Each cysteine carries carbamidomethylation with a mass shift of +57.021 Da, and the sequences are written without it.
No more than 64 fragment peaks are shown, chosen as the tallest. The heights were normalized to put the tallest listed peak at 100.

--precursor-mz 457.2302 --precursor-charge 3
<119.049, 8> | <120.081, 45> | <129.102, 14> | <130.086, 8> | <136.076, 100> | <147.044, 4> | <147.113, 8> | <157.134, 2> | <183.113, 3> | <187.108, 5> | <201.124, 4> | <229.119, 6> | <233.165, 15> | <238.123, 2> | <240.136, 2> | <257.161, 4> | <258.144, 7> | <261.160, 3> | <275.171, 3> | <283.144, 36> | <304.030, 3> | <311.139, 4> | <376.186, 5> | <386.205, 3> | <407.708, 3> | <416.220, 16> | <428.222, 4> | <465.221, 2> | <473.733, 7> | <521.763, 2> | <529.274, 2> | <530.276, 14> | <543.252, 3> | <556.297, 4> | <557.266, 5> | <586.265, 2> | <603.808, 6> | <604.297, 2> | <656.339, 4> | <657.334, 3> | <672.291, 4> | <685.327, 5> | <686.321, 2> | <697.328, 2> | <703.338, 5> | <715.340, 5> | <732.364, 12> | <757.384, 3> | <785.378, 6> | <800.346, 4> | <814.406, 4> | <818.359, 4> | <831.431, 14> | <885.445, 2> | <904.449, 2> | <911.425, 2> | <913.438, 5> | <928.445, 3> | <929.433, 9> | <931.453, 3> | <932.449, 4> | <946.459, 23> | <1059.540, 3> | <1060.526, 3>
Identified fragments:
m/z 136.076: immonium Y
m/z 120.081: immonium F
m/z 283.144: a2+
m/z 946.459: y8+
m/z 416.220: y7++
m/z 233.165: int. FL-CO
m/z 530.276: y9++
m/z 831.431: y7+
m/z 129.102: y1-H2O+
m/z 732.364: y6+
m/z 929.433: y8-NH3+
m/z 147.113: y1+
m/z 130.086: y1-NH3+
m/z 258.144: y2-NH3+
m/z 473.733: y8++
m/z 229.119: int. LD
m/z 603.808: y10++
m/z 715.340: y6-NH3+
m/z 376.186: int. FLD
m/z 201.124: int. LD-CO
m/z 311.139: b2+
m/z 814.406: y7-NH3+
m/z 257.161: y2-H2O+
m/z 428.222: int. DVGR
m/z 657.334: y5-H2O+
m/z 386.205: y3-H2O+
m/z 407.708: y7-NH3++
m/z 275.171: y2+
m/z 1059.540: y9+
m/z 928.445: y8-H2O+
m/z 261.160: int. FL
m/z 521.763: y9-NH3++
m/z 465.221: y8-NH3++
Proposed peptide: YFLDVGRDEQK (prob. 99%)
Monoisotopic mass: 1368.6674 Da; Precursor error: +1.0 ppm; Matched intensity: 79%; Bonds covered: 7 of 10; Taxon: Helicobacter cinaedi; Observed mass: 1368.669 Da

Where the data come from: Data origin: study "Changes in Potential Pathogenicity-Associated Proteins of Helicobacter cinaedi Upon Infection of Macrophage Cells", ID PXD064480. The sample material stems from Helicobacter cinaedi CCUG 18818 = ATCC BAA-847. Digest: trypsin. Acquisition was done on Q Exactive HF.